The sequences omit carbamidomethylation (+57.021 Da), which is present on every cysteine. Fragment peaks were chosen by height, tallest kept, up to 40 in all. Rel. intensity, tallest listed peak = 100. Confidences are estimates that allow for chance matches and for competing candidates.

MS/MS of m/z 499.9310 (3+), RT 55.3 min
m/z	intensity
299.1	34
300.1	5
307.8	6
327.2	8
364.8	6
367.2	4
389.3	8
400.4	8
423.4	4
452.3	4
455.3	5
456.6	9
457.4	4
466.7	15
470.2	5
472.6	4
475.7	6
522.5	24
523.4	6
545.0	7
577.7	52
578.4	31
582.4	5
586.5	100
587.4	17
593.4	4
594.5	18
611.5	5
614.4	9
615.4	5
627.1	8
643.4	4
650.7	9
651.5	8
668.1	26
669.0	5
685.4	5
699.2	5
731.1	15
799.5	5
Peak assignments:
  614.4 y5
  364.8 y6^2
  799.5 y7
  400.4 y7^2
  456.6 y8^2
  522.5 y9^2
  586.5 y10^2
  668.1 y11^2
  327.2 b2
  455.3 b3
  699.2 b5
  299.1 a2
  615.4 y5 13C
Best candidate: YYQMLANPEIKK - confident, 99%
Modifications: none
Elemental formula: C69H108N16O19S
Calculated mass: 1496.7697 Da
Error: +1.0 ppm
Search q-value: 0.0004
Protein: Ribonucleoside-diphosphate reductase (nrdE, Q601P3)
Taxon: Mesomycoplasma hyopneumoniae
Stretches of unproven order: P8-K12

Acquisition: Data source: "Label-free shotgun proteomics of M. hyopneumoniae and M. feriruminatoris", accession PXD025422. Organisms in this study: Mesomycoplasma hyopneumoniae 232 and Mycoplasma feriruminatoris. Recorded for this sample: strain: 232; material: cells; medium: Hayflick medium without glucose with 0.5% sodium pyruvate; time: 48 h growth. The protease used was trypsin. How were the spectra acquired? On LTQ Orbitrap Velos, using CID. Low-resolution MS/MS; allow 0.5 m/z on fragment masses.